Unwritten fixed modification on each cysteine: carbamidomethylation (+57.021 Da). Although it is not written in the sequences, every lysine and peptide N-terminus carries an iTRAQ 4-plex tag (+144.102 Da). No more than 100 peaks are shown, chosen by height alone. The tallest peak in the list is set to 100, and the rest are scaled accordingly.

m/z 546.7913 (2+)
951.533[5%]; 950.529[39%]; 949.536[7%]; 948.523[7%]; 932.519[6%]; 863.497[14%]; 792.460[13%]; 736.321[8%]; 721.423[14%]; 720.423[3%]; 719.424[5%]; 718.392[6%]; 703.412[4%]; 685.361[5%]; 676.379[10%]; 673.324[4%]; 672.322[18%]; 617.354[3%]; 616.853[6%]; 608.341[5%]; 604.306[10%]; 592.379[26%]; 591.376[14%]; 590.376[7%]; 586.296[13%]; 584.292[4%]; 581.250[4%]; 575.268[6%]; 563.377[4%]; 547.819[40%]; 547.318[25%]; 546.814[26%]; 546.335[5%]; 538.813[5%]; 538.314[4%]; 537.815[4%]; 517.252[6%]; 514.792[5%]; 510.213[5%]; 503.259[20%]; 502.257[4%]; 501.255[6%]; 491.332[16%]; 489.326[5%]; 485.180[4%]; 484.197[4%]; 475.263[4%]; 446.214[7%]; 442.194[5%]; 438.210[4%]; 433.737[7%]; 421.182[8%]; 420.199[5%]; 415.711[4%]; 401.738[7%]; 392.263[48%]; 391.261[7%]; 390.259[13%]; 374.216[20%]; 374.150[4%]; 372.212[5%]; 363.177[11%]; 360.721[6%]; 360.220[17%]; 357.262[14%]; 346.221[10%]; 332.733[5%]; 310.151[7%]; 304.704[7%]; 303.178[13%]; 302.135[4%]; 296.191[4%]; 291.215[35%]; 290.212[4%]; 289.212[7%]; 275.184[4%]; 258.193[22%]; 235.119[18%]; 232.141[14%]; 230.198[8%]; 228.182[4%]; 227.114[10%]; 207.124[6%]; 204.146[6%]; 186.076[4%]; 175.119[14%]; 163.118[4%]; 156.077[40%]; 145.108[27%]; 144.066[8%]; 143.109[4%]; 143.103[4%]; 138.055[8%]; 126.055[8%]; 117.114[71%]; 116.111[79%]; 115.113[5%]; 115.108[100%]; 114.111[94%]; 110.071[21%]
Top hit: LVPHQM[Oxidation]AH
Assignment confidence: very strong
Mods: oxidation on M6
Formula: C45[13C]3H77N14[15N]O12S
Monoisotopic mass: 1091.5668 Da
Error: +1.2 ppm
Share of listed intensity explained: 47%
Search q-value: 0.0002
Annotation:
110.071,imm. H
114.111,tag reporter
115.108,tag reporter
115.113,tag reporter
116.111,tag reporter
117.114,tag reporter
145.108,whole tag
156.077,y1
227.114,y2
230.198,a1
258.193,b1
296.191,b4^2
310.151,y3-CH4SO
357.262,b2
360.220,b5^2
360.721,b5^2 M+1
363.177,PHQ internal
374.150,y3
433.737,b6^2
438.210,y4-CH4SO
484.197,y4-H2O
485.180,y4-NH3
510.213,PHQM[Oxidation] internal
514.792,prec-CH4SO^2
563.377,a4
575.268,y5-CH4SO
581.250,PHQM[Oxidation]A internal
591.376,b4
672.322,y6-CH4SO
673.324,y6-CH4SO M+1
736.321,y6

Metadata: The sample is from Mus musculus. Digested with trypsin. Mass spectrometer: Q Exactive.